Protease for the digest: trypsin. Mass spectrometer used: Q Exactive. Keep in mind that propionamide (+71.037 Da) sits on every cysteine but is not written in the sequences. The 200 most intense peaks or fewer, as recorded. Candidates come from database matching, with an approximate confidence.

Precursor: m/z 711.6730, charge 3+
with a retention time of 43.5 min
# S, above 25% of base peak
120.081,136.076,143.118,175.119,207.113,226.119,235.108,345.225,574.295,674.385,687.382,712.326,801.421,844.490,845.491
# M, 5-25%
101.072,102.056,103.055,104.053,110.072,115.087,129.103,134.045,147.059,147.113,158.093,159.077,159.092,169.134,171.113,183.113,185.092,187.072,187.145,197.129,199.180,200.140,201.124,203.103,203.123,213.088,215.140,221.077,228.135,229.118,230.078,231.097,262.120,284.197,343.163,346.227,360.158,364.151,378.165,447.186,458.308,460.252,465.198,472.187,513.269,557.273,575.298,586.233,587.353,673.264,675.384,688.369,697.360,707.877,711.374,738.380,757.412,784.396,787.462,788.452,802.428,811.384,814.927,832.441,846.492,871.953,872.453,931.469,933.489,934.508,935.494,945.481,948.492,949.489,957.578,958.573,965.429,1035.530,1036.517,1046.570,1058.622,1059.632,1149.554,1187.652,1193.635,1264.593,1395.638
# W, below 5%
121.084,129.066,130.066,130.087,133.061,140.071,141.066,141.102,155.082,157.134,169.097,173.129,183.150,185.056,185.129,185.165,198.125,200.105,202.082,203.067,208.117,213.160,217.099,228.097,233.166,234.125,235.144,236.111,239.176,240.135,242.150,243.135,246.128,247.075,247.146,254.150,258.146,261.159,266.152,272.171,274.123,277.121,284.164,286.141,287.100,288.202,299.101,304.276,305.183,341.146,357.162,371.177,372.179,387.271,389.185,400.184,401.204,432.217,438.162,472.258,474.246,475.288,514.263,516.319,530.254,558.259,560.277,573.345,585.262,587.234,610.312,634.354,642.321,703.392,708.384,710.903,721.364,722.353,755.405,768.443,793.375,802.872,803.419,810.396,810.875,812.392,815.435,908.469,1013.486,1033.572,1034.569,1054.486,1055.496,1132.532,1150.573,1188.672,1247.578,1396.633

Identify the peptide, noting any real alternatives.
GLINDPQMDNSFNINDGLR
Match confidence: 99%

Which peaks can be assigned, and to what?
175.12,y1
288.20,y2
345.23,y3
460.25,y4
574.30,y5
687.38,y6
801.42,y7
948.49,y8
1035.53,y9
1264.59,y11
1395.64,y12
810.88,y14++
171.11,b2
284.20,b3
513.27,b5
738.38,b7
158.09,y1-NH3
557.27,y5-NH3
784.40,y7-NH3
931.47,y8-NH3
1132.53,y10-NH3
1247.58,y11-NH3
143.12,a2
286.14,internal-DGL
287.10,internal-NDG
341.15,internal-DPQ
343.16,internal-IND
357.16,internal-PQM
400.18,internal-INDG
472.19,internal-DPQM
586.23,internal-PQMDN
673.26,internal-PQMDNS
101.07,immonium Q
104.05,immonium M
120.08,immonium F
121.08,immonium F iso1
346.23,y3 iso1
575.30,y5 iso1
587.23,internal-PQMDN iso1
802.43,y7 iso1
949.49,y8 iso1
1396.63,y12 iso1